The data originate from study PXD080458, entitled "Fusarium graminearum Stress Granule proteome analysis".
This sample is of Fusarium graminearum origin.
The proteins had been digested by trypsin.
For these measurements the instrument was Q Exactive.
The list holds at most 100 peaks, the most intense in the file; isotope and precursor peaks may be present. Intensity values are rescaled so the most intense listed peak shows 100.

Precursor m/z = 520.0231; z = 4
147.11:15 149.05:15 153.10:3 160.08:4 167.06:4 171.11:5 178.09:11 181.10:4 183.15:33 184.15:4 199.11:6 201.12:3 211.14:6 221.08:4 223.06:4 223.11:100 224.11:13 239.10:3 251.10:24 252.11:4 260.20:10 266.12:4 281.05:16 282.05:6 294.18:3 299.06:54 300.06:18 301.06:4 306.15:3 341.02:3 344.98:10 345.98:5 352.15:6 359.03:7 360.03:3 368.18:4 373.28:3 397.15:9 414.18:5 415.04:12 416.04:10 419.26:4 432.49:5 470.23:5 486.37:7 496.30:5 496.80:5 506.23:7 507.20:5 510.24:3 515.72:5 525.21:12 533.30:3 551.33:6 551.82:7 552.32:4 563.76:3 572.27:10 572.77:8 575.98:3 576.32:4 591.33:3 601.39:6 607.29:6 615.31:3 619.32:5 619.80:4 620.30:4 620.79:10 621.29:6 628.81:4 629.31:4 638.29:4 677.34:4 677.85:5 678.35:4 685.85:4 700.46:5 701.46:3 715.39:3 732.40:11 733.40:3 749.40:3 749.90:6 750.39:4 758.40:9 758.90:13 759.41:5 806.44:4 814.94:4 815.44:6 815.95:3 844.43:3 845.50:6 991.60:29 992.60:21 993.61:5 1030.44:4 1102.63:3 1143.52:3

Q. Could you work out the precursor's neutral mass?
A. M = (m/z − 1.00728) × 4 = 2076.063 Da.

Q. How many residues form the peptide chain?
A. 19 residues in total.

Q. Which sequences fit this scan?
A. SYTPISGDHQPGHVDLLIK (confidence 0.99)

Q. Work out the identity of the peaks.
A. 223.11: a2 | 991.60: y9 | 251.10: b2 | 992.60: y9 M+1 | 147.11: y1 | 224.11: a2 M+1 | 758.90: y14++ M+1 | 260.20: y2 | 758.40: y14++ | 397.15: internal-SGDH | 486.37: y4 | 352.15: b3 | 601.39: y5 | 815.44: y15++ M+1 | 551.33: y10-H2O++ | 607.29: internal-PISGDH | 700.46: y6 | 759.41: y14++ M+2 | 496.30: y9++ | 993.61: y9 M+2 | 496.80: y9++ M+1 | 619.32: internal-PGHVDL | 470.23: internal-PISGD | 252.11: b2 M+1 | 576.32: y16+++ M+1 | 806.44: y15-NH3++ | 419.26: y7++ | 814.94: y15++ | 575.98: y16+++ | 1102.63: y10-NH3 | 373.28: y3 | 749.40: y14-H2O++ | 701.46: y6 M+1 | 815.95: y15++ M+2

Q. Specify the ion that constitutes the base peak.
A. The peak at m/z 223.11 comes from a2, that is, the first 2 residues (SY), charge 1+, minus CO.

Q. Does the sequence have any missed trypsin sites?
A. Missed cleavages: none.